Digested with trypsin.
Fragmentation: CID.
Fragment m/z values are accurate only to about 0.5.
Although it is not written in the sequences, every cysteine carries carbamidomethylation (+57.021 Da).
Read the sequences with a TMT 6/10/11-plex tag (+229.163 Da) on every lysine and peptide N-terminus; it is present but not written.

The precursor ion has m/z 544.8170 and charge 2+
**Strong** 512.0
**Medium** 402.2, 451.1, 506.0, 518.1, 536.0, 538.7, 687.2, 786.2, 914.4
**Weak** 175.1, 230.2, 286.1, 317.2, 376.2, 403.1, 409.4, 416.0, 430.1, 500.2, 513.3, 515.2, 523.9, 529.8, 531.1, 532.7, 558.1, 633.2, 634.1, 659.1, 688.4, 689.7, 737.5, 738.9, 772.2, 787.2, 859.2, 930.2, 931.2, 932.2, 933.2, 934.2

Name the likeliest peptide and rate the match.
* SIQEVQR: 99%

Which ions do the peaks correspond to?
* 175.1 = y1 +R
* 659.1 = y5
* 772.2 = y6 +I
* 430.1 = b2 +SI
* 558.1 = b3 +Q
* 687.2 = b4 +E
* 786.2 = b5 +V
* 914.4 = b6 +Q
* 402.2 = a2 or y3
* 536.0 = precursor-H2O²⁺
* 688.4 = b4 isotope
* 787.2 = b5 isotope

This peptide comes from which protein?
Exosome RNA helicase MTR4 (Mtrex, Q9CZU3), residues 760 to 766; it is shared, with other genes numbering 1.

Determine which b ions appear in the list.
b2, b3, b4, b5 and b6.